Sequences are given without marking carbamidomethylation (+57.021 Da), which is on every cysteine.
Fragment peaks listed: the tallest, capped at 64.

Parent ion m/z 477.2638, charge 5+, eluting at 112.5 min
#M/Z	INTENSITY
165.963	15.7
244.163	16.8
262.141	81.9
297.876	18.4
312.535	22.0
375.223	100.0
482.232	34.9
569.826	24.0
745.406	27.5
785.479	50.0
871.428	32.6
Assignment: KDTHFEIEADIGLKPTIVLDK
Conf.: fairly high
Mods: none
Calculated monoisotopic mass: 2381.2842 Da
Explained intensity: 71%
Bonds covered: 5 of 20
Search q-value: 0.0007
Matched peaks: 262.141 -> y2 | 375.223 -> y3 | 785.479 -> y7 | 482.232 -> b4 | 871.428 -> b7

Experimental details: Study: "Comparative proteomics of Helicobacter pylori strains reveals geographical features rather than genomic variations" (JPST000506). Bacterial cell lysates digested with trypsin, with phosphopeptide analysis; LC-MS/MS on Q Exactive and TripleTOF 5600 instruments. The sample: organism: Helicobacter pylori. Digestion was done with trypsin.